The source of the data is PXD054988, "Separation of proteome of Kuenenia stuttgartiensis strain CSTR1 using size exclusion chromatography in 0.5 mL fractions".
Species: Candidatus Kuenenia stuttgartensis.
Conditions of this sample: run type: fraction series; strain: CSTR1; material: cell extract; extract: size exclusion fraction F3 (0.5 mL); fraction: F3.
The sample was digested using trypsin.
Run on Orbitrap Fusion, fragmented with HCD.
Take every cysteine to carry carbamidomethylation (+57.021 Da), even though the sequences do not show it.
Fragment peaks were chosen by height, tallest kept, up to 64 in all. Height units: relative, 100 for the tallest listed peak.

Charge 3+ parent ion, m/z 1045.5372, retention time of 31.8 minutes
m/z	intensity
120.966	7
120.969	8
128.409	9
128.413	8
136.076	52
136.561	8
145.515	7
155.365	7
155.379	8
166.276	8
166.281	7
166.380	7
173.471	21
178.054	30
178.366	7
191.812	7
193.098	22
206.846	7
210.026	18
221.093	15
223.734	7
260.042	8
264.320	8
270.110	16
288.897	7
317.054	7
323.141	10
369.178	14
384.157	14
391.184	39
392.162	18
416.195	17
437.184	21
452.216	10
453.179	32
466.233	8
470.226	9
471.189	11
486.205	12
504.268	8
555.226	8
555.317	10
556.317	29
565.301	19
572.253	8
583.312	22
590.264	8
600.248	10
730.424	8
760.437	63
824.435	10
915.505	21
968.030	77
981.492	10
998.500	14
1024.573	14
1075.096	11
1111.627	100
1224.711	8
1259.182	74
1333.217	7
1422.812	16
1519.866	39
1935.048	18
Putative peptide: GYYSFPGDVTLPGFNPPTIPVGGAATGTRPK
Certainty: highly likely, 90%
Modified residues: none
Calculated monoisotopic mass: 3133.5873 Da
Mass error: +0.8 ppm
Matched intensity: 62%
Neutral mass: 3133.590 Da
Peaks accounted for: {"imm. Y": 136.076, "a_2": 193.098, "b_2": 221.093, "internal PGD": 270.110, "internal PGDV": 369.178, "b_3": 384.157, "internal PGFN": 416.195, "b_4-18": 453.179, "internal PGDVT": 470.226, "b_4": 471.189, "y_12^2+": 556.317, "internal PGDVTL": 583.312, "b_5-18": 600.248, "y_7": 730.424, "y_16^2+": 760.437, "y_10": 915.505, "y_20^2+": 968.030, "y_21^2+": 1024.573, "y_22^2+": 1075.096, "y_12": 1111.627, "y_13": 1224.711, "y_26^2+": 1259.182, "y_15": 1422.812, "y_16": 1519.866, "y_20": 1935.048}